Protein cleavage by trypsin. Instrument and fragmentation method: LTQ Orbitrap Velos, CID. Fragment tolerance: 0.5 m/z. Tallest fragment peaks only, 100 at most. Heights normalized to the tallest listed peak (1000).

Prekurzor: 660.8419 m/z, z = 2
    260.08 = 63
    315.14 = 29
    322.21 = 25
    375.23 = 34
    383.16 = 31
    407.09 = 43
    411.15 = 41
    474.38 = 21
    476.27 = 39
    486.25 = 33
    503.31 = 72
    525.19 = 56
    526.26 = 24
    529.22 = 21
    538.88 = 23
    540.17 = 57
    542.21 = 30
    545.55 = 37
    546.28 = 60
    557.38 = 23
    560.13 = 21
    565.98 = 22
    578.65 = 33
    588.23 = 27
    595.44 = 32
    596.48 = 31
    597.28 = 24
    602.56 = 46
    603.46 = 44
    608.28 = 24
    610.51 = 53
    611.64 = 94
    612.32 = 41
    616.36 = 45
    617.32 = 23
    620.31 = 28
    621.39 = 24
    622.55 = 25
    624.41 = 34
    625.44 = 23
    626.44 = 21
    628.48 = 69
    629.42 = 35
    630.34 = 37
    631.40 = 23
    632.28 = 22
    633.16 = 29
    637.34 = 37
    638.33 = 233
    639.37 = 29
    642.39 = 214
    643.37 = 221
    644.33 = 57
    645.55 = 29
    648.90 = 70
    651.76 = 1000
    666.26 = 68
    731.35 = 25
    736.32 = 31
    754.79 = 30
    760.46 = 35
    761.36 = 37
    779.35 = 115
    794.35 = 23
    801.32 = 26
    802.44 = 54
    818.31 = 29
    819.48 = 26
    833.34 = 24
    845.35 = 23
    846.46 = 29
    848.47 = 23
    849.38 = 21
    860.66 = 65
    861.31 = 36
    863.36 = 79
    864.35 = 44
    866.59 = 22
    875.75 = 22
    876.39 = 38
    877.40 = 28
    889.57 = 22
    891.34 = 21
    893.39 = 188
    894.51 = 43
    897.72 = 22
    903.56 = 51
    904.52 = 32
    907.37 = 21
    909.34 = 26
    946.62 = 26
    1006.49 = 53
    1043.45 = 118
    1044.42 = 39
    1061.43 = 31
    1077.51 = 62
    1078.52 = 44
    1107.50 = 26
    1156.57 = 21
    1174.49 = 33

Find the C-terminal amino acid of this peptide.
K (lysine).

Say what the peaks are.
y2 at 260.08 | b3 at 315.14 | y3 at 375.23 | b4-17 at 411.15 | y4 at 503.31 | b5-17 at 525.19 | b5-17+i at 526.26 | b5 at 542.21 | b6-18 at 637.34 | b6-17 at 638.33 | b6-17+i at 639.37 | parent-18^2 at 651.76 | y5 at 666.26 | y6-18 at 761.36 | y6 at 779.35 | b7-17 at 801.32 | b7 at 818.31 | y7-17 at 876.39 | y7 at 893.39 | y7+i at 894.51 | y8 at 1006.49 | b9-18 at 1043.45 | b9 at 1061.43 | y9 at 1077.51 | y9+i at 1078.52 | b10-18 at 1156.57

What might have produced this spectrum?
QDALNIYQDIK 0.99

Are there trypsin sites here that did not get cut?
Zero.

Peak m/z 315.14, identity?
The signal at m/z 315.14 corresponds to b3, namely the first 3 residues (QDA), charge 1+.